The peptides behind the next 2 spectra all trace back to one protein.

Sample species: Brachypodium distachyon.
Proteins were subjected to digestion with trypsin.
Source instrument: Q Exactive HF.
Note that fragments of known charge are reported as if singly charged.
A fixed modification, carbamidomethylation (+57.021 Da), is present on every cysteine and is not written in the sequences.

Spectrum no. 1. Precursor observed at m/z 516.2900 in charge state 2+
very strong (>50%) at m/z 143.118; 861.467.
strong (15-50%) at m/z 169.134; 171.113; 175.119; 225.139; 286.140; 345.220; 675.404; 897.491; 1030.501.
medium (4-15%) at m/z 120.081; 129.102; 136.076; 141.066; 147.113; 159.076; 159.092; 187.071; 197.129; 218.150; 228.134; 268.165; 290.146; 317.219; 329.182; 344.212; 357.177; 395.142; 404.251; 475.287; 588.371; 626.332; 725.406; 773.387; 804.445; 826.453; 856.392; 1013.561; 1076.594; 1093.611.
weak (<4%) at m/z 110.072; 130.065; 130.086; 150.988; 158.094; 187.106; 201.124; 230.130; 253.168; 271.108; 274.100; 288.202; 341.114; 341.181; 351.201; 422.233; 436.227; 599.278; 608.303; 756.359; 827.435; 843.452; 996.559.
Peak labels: 147.113 y1, 218.150 y2, 317.219 y3, 404.251 y4, 475.287 y5, 588.371 y6, 675.404 y7, 804.445 y8, 861.467 y9, 171.113 b2, 228.134 b3, 357.177 b4, 129.102 y1-H2O, 130.086 y1-NH3, 201.124 y2-NH3, 843.452 y9-H2O, 422.233 y9-H2O^2+, 143.118 a2, 329.182 a4, 141.066 internal AS-H2O, 159.076 internal AS, 187.071 internal GE, 187.106 internal SV
Suggested sequence: GIGESIASVAK
P(correct): 0.99

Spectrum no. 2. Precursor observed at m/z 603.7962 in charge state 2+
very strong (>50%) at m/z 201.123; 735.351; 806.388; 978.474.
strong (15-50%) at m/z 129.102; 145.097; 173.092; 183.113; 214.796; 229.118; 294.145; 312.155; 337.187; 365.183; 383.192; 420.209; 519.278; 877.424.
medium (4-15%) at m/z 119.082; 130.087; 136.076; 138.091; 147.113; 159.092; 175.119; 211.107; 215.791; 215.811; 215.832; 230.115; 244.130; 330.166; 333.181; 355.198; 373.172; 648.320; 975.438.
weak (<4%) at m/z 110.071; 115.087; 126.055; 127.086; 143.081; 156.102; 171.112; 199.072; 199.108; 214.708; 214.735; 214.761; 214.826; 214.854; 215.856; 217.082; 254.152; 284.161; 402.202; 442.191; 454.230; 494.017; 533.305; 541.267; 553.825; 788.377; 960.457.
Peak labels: 147.113 y1, 333.181 y3, 420.209 y4, 519.278 y5, 648.320 y6, 735.351 y7, 806.388 y8, 877.424 y9, 978.474 y10, 229.118 b2, 330.166 b3, 129.102 y1-H2O, 130.087 y1-NH3, 402.202 y4-H2O, 788.377 y8-H2O, 960.457 y10-H2O, 211.107 b2-H2O, 312.155 b3-H2O, 383.192 b4-H2O, 454.230 b5-H2O, 541.267 b6-H2O, 201.123 a2, 115.087 internal AA-CO, 143.081 internal AA, 145.097 internal TA-CO, 173.092 internal TA, 199.072 internal SE-H2O, 217.082 internal SE, 230.115 internal AAS, 244.130 internal TAA, 373.172 internal EVSG
Suggested sequence: EVTAASEVSGEK
P(correct): 0.99

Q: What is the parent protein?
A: Cytosol aminopeptidase domain-containing protein (LOC112272028, I1IDF4).

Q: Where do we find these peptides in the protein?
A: GIGESIASVAK (187-197), EVTAASEVSGEK (501-512).

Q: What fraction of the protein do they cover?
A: 23 of its 594 residues (4%).